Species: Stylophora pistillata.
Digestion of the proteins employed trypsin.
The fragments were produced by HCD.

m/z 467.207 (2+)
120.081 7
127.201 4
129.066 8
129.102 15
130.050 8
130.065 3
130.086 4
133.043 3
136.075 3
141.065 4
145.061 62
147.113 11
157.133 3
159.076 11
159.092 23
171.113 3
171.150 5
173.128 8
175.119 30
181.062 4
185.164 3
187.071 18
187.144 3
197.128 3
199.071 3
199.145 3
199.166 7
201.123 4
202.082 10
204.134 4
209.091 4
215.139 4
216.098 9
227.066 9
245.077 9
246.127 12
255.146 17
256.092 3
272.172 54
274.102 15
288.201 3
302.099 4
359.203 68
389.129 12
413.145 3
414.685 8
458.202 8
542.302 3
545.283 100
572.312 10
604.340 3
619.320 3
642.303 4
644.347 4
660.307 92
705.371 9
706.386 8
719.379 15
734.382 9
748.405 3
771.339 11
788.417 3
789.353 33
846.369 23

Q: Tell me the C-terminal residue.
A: Arginine, written R.

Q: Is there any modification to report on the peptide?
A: No, none.

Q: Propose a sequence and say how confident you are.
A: SGEDWSPR
Assignment confidence: very high
Lower-ranked matches: n/a

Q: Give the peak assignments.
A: {"y4": 545.28, "y5": 660.31, "y3": 359.20, "b2": 145.06, "y2": 272.17, "y6": 789.35, "y1": 175.12, "imm. W": 159.09, "y7": 846.37, "internal GE": 187.07, "y2-NH3": 255.15, "b3": 274.10, "b4": 389.13, "y6-H2O": 771.34, "internal GE-CO": 159.08, "internal ED": 245.08, "internal ED-H2O": 227.07, "precursor-H2O++": 458.20, "y7-H2O++": 414.69, "internal GED": 302.10, "y5-H2O": 642.30, "b3-H2O": 256.09}

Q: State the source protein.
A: Iron/zinc purple acid phosphatase-like protein (papl, A0A2B4S6Q1), residues 51 to 58.

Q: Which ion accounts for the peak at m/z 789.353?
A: It is y6 at m/z 789.353: the last 6 residues (EDWSPR), charge 1+.

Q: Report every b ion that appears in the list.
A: b2, b3 and b4.

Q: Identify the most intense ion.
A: m/z 545.283 is due to y4, that is, the last 4 residues (WSPR), charge 1+.